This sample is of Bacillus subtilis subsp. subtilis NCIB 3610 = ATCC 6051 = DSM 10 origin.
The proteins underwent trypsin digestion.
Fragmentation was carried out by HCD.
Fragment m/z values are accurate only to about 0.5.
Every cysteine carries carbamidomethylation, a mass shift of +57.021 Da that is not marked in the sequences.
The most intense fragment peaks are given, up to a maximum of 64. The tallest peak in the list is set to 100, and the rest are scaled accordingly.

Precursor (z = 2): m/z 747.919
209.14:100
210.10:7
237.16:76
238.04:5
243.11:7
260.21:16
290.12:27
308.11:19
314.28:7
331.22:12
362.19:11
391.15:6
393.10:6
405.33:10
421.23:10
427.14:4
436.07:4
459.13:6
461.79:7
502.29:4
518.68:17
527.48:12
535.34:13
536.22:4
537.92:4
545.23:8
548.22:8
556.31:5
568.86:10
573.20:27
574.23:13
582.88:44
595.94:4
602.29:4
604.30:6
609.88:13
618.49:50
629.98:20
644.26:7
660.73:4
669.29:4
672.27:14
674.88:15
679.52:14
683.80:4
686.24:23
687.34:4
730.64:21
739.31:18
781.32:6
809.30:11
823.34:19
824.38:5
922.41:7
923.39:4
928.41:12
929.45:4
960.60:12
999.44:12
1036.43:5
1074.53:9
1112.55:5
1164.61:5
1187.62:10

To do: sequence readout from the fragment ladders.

The neutral mass calculated from the precursor m/z 747.919 and charge 2+ is 1493.823 Da.

Here is the y series, read from the C-terminus and starting from water plus a proton (19.018):
y2 260.21: +241.19 = possibly K/Q + L/I
y3 331.22: +71.01 = A
y4 459.13: +127.91 = K/Q
y5 573.20: +114.07 = N
y6 686.24: +113.04 = L/I
y7 823.34: +137.10 = H
y8 960.60: +137.26 = H
y9 1074.53: +113.93 = N
y10 1187.62: +113.09 = L/I
MH+ - last y ion: 307.21 = possibly C(+57.02) + F, or C(+57.02) + M(+15.99)

The b-ion series, read from the N-terminus, with a start of 1.007 (one proton):
b2 237.16: +236.15 = possibly H + V
b3 308.11: +70.95 = A
b4 421.23: +113.12 = L/I
b5 535.34: +114.11 = N
b6 672.27: +136.93 = H
b7 809.30: +137.03 = H
b8 922.41: +113.11 = L/I
b9 1036.43: +114.02 = N
b10 1164.61: +128.18 = K/Q
MH+ - H2O - last b ion: 312.21 = perhaps R + R

Reading, N- to C-terminus: [236.15]ALNHHLN(K/Q)A[241.19] (unresolved stretches are given as masses). L = Leu or Ile.

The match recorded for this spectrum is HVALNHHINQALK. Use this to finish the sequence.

- HV: calculated 236.127, observed 236.15
- LK: calculated 241.179, observed 241.19
Calculated mass 1493.822 Da; observed 1493.823 Da.

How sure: high
Labelled peaks: {"y2 +LK": 260.21, "y3 +A": 331.22, "y4 +Q": 459.13, "y5 +N": 573.20, "y6 +I": 686.24, "y7 +H": 823.34, "y8 +H": 960.60, "y9 +N": 1074.53, "y9(2+)": 537.92, "y10 +L": 1187.62, "y11(2+) +A": 629.98, "y12(2+) +V": 679.52, "b2 +HV": 237.16, "b3 +A": 308.11, "b4 +L": 421.23, "b5 +N": 535.34, "b6 +H": 672.27, "b7 +H": 809.30, "b7(2+)": 405.33, "b8 +I": 922.41, "b9 +N": 1036.43, "b10 +Q": 1164.61, "b10(2+)": 582.88, "b11(2+) +A": 618.49, "b12(2+) +L": 674.88, "y2-NH3": 243.11, "y3-NH3": 314.28, "y5-NH3": 556.31, "y6-NH3": 669.29, "b3-H2O": 290.12, "a2": 209.14, "a4": 393.10, "a6": 644.26, "a7": 781.32, "b5 M+1": 536.22, "y5 M+1": 574.23, "y6 M+1": 687.34, "y7 M+1": 824.38, "b8 M+1": 923.39}